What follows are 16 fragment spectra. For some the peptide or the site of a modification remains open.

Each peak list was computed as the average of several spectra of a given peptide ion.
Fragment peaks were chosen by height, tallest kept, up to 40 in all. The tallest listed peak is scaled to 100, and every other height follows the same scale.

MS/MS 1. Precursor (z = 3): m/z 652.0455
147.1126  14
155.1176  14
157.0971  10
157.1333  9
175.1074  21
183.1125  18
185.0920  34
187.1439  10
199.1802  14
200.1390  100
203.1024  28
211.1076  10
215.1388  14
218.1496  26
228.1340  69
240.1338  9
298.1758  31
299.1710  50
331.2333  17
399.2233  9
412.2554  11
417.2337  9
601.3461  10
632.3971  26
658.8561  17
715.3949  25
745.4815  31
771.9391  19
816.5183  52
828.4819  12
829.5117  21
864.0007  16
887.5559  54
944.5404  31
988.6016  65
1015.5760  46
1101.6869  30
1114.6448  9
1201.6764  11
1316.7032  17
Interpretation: NLALLLDSVAN[Deamidated]DKAALIAK (very strong, 99%)
Chemical formula: C87H152N22O28; Share of listed intensity explained: 52%
Ions assigned:
147.1126 → y1 +K
218.1496 → y2 +A
331.2333 → y3 +I
829.5117 → y8
944.5404 → y9 +N[Deamidated]
1015.5760 → y10 +A
1114.6448 → y11 +V
1201.6764 → y12 +S
601.3461 → y12^2
1316.7032 → y13 +D
658.8561 → y13^2
715.3949 → y14^2 +L
771.9391 → y15^2 +L
828.4819 → y16^2 +L
864.0007 → y17^2 +A
228.1340 → b2 +NL
299.1710 → b3 +A
412.2554 → b4 +L
211.1076 → b2-NH3
200.1390 → a2

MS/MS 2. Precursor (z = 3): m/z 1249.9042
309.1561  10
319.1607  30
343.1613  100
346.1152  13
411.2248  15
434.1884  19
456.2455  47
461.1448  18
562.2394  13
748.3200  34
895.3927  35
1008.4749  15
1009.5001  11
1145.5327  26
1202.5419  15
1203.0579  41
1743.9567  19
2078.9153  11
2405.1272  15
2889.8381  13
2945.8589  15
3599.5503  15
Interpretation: NLDLIC[Carbamidomethyl]ANDVSQPTQGFNSDN[Deamidated]NALHLFWQDGDK (very weak, 30%); else NLDLIC[Carbamidomethyl]ANDVSQPTQGFNSDNN[Deamidated]ALHLFWQDGDK (very weak, 30%); else NLDLIC[Carbamidomethyl]ANDVSQPTQGFN[Deamidated]SDNNALHLFWQDGDK (very weak, 30%); else something unlisted (very weak, 10%)
These differ only in where the modification sits.
Ions assigned, taking the likeliest candidate:
319.1607 → y3 +GDK
434.1884 → y4 +D
562.2394 → y5 +Q
748.3200 → y6 +W
895.3927 → y7 +F
1008.4749 → y8 +L
1145.5327 → y9 +H
2078.9153 → y18
1203.0579 → y21^2 +PTQ
343.1613 → b3 +NLD
456.2455 → b4 +L
346.1152 → C[Carbamidomethyl]AN internal
461.1448 → C[Carbamidomethyl]AND internal

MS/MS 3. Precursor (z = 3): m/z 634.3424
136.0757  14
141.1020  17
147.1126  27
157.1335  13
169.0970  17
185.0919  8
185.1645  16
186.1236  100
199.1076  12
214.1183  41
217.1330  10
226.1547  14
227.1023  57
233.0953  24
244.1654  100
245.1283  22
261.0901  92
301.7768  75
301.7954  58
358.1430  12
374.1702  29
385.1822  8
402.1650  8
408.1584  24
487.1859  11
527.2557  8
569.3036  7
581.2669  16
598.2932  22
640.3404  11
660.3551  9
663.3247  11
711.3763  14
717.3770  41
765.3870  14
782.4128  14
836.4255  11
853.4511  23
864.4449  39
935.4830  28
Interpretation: NVGGAQAIAALAFGTESVPK (very strong, 99%)
Chemical formula: C84H137N23O27; Share of listed intensity explained: 48%
Ions assigned:
147.1126 → y1 +K
244.1654 → y2 +P
660.3551 → y6
717.3770 → y7 +G
864.4449 → y8 +F
935.4830 → y9 +A
214.1183 → b2 +NV
527.2557 → b6
598.2932 → b7 +A
711.3763 → b8 +I
782.4128 → b9 +A
853.4511 → b10 +A
226.1547 → y2-H2O
581.2669 → b7-NH3
765.3870 → b9-NH3
836.4255 → b10-NH3
186.1236 → a2

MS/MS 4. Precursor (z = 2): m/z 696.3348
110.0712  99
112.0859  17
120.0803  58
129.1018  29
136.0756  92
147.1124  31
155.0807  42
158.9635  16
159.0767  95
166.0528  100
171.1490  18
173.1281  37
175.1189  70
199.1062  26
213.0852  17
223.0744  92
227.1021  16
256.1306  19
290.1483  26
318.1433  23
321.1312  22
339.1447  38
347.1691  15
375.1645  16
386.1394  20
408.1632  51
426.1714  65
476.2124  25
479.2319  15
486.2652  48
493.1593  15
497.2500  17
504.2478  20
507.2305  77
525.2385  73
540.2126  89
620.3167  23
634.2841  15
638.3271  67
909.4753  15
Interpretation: NSHSVIITPGYGM[Oxidation] (very strong, 99%)
Chemical formula: C60H94N16O20S; Share of listed intensity explained: 71%
Ions assigned:
166.0528 → y1 +M[Oxidation]
223.0744 → y2 +G
386.1394 → y3 +Y
540.2126 → y5 +PG
339.1447 → b3 +NSH
426.1714 → b4 +S
525.2385 → b5 +V
638.3271 → b6 +I
159.0767 → y2-CH4SO
476.2124 → y5-CH4SO
321.1312 → b3-H2O
408.1632 → b4-H2O
507.2305 → b5-H2O
620.3167 → b6-H2O
497.2500 → a5
155.0807 → PG internal
199.1062 → TP internal
256.1306 → TPG internal
318.1433 → PGY internal
375.1645 → PGYG internal
110.0712 → imm. H
136.0756 → imm. Y

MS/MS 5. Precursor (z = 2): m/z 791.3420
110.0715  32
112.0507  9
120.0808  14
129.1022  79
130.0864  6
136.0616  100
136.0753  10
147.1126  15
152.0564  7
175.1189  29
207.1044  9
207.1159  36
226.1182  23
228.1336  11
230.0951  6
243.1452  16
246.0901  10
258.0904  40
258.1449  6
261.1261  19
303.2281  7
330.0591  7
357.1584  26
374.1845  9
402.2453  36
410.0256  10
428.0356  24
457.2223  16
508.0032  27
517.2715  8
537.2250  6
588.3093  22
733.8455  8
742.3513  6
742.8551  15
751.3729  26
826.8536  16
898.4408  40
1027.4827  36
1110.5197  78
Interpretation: MNKT[Phospho]EFYADLNR (very strong, 99%)
Chemical formula: C65H101N18O24PS; Share of listed intensity explained: 44%
Ions assigned:
175.1189 → y1 +R
402.2453 → y3 +LN
517.2715 → y4 +D
588.3093 → y5 +A
751.3729 → y6 +Y
898.4408 → y7 +F
1027.4827 → y8 +E
246.0901 → b2 +MN
374.1845 → b3 +K
1110.5197 → y9-H3PO4
357.1584 → b3-NH3
457.2223 → b4-H3PO4
742.3513 → precursor-H3PO4^2
228.1336 → LN internal
243.1452 → NK internal
120.0808 → imm. F
136.0753 → imm. Y

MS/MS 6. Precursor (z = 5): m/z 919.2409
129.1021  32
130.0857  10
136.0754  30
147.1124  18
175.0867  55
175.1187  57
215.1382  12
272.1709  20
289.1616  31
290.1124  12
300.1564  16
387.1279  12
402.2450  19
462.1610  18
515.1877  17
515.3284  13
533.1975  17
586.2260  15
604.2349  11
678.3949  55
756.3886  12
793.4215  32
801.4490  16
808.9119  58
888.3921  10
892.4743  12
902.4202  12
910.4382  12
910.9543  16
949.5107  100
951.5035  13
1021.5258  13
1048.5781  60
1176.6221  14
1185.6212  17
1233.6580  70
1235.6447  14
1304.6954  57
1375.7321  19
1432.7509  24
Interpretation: NYTTFFDNGFNDHGKEAGLSDLSLKDSWGAAGQVGVDYLINR (strong, 90%)
Chemical formula: C204H299N55O67; Share of listed intensity explained: 56%
Ions assigned:
175.1187 → y1 +R
289.1616 → y2 +N
402.2450 → y3 +I
515.3284 → y4 +L
678.3949 → y5 +Y
793.4215 → y6 +D
949.5107 → y8 +GV
1048.5781 → y9 +V
1233.6580 → y11 +GQ
1304.6954 → y12 +A
1375.7321 → y13 +A
1432.7509 → y14 +G
910.9543 → y17^2 +DSW
136.0754 → imm. Y

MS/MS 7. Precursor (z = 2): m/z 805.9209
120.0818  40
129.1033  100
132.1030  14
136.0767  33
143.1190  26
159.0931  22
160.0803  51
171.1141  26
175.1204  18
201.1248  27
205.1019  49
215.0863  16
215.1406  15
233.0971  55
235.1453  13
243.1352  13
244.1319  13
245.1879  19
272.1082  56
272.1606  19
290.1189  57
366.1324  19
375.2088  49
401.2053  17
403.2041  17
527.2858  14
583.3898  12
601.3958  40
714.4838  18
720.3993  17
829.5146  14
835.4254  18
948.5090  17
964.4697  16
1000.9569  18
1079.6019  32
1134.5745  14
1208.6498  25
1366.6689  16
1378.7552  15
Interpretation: MTGLESYDIKIDLI (very strong, 99%)
Chemical formula: C72H119N15O24S; Share of listed intensity explained: 63%
Ions assigned:
132.1030 → y1 +I
245.1879 → y2 +L
601.3958 → y5 +KID
714.4838 → y6 +I
829.5146 → y7 +D
1079.6019 → y9 +SY
1208.6498 → y10 +E
1378.7552 → y12 +GL
233.0971 → b2 +MT
290.1189 → b3 +G
403.2041 → b4 +L
1366.6689 → b12
583.3898 → y5-H2O
215.0863 → b2-H2O
272.1082 → b3-H2O
205.1019 → a2
375.2088 → a4
143.1190 → GL-CO internal
171.1141 → GL internal
215.1406 → LE-CO internal
243.1352 → LE internal
272.1606 → TGL internal
366.1324 → SYD internal
401.2053 → TGLE internal
136.0767 → imm. Y

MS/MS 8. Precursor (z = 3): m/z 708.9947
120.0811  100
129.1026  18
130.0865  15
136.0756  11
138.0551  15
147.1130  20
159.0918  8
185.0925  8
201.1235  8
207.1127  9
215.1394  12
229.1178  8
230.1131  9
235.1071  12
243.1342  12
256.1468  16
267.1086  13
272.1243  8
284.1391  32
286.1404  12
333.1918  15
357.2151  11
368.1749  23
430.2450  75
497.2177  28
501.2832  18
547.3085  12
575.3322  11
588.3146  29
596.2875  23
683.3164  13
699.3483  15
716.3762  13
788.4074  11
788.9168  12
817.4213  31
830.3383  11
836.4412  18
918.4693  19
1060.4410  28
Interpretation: MVHEVSFDDFTTQSAPWK (very strong, 99%)
Chemical formula: C96H137N23O30S; Share of listed intensity explained: 79%
Ions assigned:
147.1130 → y1 +K
333.1918 → y2 +W
430.2450 → y3 +P
501.2832 → y4 +A
588.3146 → y5 +S
716.3762 → y6 +Q
817.4213 → y7 +T
918.4693 → y8 +T
368.1749 → b3 +MVH
497.2177 → b4 +E
596.2875 → b5 +V
683.3164 → b6 +S
1060.4410 → b9 +FDD
129.1026 → y1-H2O
130.0865 → y1-NH3
207.1127 → y3-NH3^2
699.3483 → y6-NH3
201.1235 → EV-CO internal
229.1178 → EV internal
230.1131 → TQ internal
235.1071 → SF internal
256.1468 → PW-CO internal
267.1086 → HE internal
284.1391 → PW internal
120.0811 → imm. F
159.0918 → imm. W

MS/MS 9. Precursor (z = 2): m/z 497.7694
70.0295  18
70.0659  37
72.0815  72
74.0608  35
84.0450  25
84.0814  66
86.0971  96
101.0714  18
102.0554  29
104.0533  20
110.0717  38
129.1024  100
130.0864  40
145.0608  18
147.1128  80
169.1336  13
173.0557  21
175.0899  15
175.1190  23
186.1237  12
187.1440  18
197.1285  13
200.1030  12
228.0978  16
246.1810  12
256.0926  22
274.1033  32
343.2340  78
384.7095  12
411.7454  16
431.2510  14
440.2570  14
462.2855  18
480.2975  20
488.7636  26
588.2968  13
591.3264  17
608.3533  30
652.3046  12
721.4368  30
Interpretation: N[Deamidated]GTLQHPVK (very strong, 99%)
Chemical formula: C43H71N13O14; Share of listed intensity explained: 84%
Ions assigned:
147.1128 → y1 +K
246.1810 → y2 +V
343.2340 → y3 +P
480.2975 → y4 +H
608.3533 → y5 +Q
721.4368 → y6 +L
411.7454 → y7^2 +T
440.2570 → y8^2 +G
173.0557 → b2 +N[Deamidated]G
274.1033 → b3 +T
652.3046 → b6 +LQH
129.1024 → y1-H2O
130.0864 → y1-NH3
462.2855 → y4-H2O
591.3264 → y5-NH3
431.2510 → y8-H2O^2
256.0926 → b3-H2O
145.0608 → a2
488.7636 → precursor-H2O^2
169.1336 → PV-CO internal
197.1285 → PV internal
70.0659 → imm. P
72.0815 → imm. V
74.0608 → imm. T
84.0450 → imm. Q-NH3
84.0814 → imm. K-NH3
86.0971 → imm. L/I
101.0714 → imm. Q
110.0717 → imm. H

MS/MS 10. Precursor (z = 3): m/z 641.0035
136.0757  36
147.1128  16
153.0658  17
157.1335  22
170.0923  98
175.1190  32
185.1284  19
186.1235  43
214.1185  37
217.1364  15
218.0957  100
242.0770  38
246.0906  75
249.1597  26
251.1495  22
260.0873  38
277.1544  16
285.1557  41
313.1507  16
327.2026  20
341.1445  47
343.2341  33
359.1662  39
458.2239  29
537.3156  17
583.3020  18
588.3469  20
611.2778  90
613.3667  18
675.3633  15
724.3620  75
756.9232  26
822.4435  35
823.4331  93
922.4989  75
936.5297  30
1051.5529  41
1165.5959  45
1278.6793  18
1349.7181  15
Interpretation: NMINVALNN[Deamidated]GTLQHPVKG (strong, 85%); else something unlisted (very weak, 15%)
Chemical formula: C82H137N25O26S; Share of listed intensity explained: 32%
Ions assigned:
537.3156 → y5
936.5297 → y9
1051.5529 → y10 +N[Deamidated]
1165.5959 → y11 +N
583.3020 → y11^2
1278.6793 → y12 +L
1349.7181 → y13 +A
675.3633 → y13^2
246.0906 → b2 +NM
186.1235 → y2-H2O
218.0957 → a2
285.1557 → NVA internal
327.2026 → INV internal

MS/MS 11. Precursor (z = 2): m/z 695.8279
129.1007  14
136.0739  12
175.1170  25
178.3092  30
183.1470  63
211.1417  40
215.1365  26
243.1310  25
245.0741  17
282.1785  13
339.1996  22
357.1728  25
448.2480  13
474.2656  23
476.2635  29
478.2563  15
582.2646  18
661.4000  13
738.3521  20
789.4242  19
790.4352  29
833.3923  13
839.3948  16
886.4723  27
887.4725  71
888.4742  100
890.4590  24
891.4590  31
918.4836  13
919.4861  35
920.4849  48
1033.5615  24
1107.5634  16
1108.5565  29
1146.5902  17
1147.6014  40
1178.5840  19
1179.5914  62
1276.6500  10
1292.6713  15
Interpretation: N[Deamidated]EAELNALWDSK (weak, 60%); else something unlisted (weak, 40%)
Ions assigned:
833.3923 → y7
1146.5902 → y10 +AEL
245.0741 → b2 +N[Deamidated]E
129.1007 → y1-H2O
839.3948 → b8-NH3

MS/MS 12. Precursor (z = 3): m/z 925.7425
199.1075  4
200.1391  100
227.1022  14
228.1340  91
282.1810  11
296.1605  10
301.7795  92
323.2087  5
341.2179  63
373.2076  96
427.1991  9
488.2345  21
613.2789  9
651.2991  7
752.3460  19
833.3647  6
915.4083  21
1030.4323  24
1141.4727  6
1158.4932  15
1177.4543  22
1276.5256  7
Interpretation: NLIPPTMWGYN[Deamidated]DDVQDYTYDPEK (strong, 90%)
Chemical formula: C125H175N27O43S; Share of listed intensity explained: 79%
Ions assigned:
373.2076 → y3 +PEK
488.2345 → y4 +D
651.2991 → y5 +Y
752.3460 → y6 +T
915.4083 → y7 +Y
1030.4323 → y8 +D
1158.4932 → y9 +Q
228.1340 → b2 +NL
341.2179 → b3 +I
1141.4727 → y9-NH3
323.2087 → b3-H2O
200.1391 → a2
199.1075 → PT internal
227.1022 → PE internal
296.1605 → PPT internal
427.1991 → PPTM internal
613.2789 → PPTMW internal

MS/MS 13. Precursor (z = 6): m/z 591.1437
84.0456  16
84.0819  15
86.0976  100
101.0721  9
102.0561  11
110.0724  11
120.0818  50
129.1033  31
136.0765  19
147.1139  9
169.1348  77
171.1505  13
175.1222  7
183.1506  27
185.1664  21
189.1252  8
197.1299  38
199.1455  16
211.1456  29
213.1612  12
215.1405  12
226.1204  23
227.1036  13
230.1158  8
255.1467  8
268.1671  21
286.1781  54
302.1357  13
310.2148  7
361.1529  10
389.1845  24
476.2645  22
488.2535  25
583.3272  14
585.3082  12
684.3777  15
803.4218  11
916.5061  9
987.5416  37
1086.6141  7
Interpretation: M[Oxidation]NVPFQLADSALDKLFLEESFAAGLHALKGHR (weak, 60%); else something unlisted (weak, 40%)
Ions assigned:
175.1222 → y1 +R
361.1529 → b3 +M[Oxidation]NV
803.4218 → y15-NH3^2
84.0456 → imm. E-H2O
84.0819 → imm. K-NH3
86.0976 → imm. L/I
101.0721 → imm. Q
102.0561 → imm. E
110.0724 → imm. H
120.0818 → imm. F

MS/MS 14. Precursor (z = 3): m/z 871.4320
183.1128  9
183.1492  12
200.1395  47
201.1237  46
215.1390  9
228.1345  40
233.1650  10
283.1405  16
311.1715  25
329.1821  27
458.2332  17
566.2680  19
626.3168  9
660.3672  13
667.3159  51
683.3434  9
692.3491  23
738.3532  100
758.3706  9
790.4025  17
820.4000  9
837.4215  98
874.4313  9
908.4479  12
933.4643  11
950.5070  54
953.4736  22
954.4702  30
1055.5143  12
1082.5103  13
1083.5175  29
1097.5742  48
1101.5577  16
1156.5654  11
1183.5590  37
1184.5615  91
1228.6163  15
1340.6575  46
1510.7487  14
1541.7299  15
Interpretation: NLTFN[Deamidated]GKPIDPN[Deamidated]AMFLVATNNYR (strong, 90%)
Chemical formula: C117H178N30O36S; Share of listed intensity explained: 59%
Ions assigned:
566.2680 → y4
667.3159 → y5 +T
738.3532 → y6 +A
837.4215 → y7 +V
950.5070 → y8 +L
1097.5742 → y9 +F
1228.6163 → y10 +M
228.1345 → b2 +NL
329.1821 → b3 +T
1101.5577 → b10
820.4000 → y7-NH3
1184.5615 → y21-NH3^2
311.1715 → b3-H2O
200.1395 → a2
215.1390 → LT internal

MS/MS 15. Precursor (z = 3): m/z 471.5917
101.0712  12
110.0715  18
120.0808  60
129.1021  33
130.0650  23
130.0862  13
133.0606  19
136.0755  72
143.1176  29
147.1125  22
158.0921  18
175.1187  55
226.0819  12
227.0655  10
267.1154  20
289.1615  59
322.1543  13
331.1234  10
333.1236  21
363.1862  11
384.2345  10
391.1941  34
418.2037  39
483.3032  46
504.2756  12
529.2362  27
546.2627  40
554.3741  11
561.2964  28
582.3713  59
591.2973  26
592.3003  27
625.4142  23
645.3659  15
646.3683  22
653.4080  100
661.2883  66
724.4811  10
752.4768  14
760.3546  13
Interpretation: NRLVVAVDQEGGR (very strong, 99%)
Chemical formula: C58H101N21O20; Share of listed intensity explained: 52%
Ions assigned:
175.1187 → y1 +R
289.1615 → y3 +GG
418.2037 → y4 +E
546.2627 → y5 +Q
661.2883 → y6 +D
760.3546 → y7 +V
384.2345 → b3 +NRL
483.3032 → b4 +V
582.3713 → b5 +V
653.4080 → b6 +A
752.4768 → b7 +V
158.0921 → y1-NH3
529.2362 → y5-NH3
554.3741 → a5
625.4142 → a6
724.4811 → a7
101.0712 → imm. Q

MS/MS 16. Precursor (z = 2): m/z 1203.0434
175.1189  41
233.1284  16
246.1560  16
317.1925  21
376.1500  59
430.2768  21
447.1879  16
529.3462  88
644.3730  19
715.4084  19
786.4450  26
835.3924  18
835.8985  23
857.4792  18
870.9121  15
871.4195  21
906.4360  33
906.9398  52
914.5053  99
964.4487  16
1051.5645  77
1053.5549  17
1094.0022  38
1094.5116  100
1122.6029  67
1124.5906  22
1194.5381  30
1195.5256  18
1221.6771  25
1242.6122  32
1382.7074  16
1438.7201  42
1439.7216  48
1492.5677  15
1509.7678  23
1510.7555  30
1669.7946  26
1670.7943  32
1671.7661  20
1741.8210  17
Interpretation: MSPYDAAC[Carbamidomethyl]AGC[Carbamidomethyl]VAHGAAADVLAAR (very strong, 99%)
Chemical formula: C99H157N31O33S3; Share of listed intensity explained: 78%
Ions assigned:
175.1189 → y1 +R
246.1560 → y2 +A
317.1925 → y3 +A
430.2768 → y4 +L
529.3462 → y5 +V
644.3730 → y6 +D
715.4084 → y7 +A
786.4450 → y8 +A
857.4792 → y9 +A
914.5053 → y10 +G
1051.5645 → y11 +H
1122.6029 → y12 +A
1221.6771 → y13 +V
1438.7201 → y15 +GC[Carbamidomethyl]
1509.7678 → y16 +A
1669.7946 → y17 +C[Carbamidomethyl]
835.3924 → y17^2
870.9121 → y18^2 +A
906.4360 → y19^2 +A
1094.0022 → y22^2 +PYD
1194.5381 → precursor-NH3^2
376.1500 → PYD internal
447.1879 → PYDA internal
835.8985 → y17^2 13C
871.4195 → y18^2 13C
906.9398 → y19^2 13C
1439.7216 → y15 13C
1510.7555 → y16 13C
1670.7943 → y17 13C

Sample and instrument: Sample origin: Escherichia coli. Which fragmentation method? HCD.